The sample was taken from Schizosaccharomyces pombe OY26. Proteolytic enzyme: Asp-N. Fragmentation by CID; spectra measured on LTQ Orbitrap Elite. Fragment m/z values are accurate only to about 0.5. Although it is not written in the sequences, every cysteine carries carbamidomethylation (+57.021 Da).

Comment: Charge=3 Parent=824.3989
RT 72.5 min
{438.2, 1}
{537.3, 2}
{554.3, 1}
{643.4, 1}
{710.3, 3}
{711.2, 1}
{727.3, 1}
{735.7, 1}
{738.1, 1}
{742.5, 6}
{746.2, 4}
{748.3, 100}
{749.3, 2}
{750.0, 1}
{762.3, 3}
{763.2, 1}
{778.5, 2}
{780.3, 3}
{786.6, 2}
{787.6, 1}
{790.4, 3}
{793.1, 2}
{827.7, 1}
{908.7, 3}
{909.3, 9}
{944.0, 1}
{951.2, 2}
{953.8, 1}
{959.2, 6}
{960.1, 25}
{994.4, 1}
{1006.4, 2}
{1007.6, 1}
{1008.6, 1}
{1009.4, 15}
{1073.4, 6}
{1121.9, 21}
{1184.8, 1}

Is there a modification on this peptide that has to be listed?
The answer is no.

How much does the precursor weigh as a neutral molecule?
2470.175 Da, where the mass equals 3 times (m/z − 1.00728).

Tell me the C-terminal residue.
K, that is, lysine.

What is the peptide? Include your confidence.
DNPQVTYYAGNNKSEFLTNAPK
Certainty: 0.99

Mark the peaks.
y20^3 (748.3), y20^2 (1121.9), y18^2 (1009.4), y16^2 (909.3), y19^2 (1073.4), y14^2 (746.2), y13^2 (710.3), y9 (1006.4), y9 M+1 (1007.6)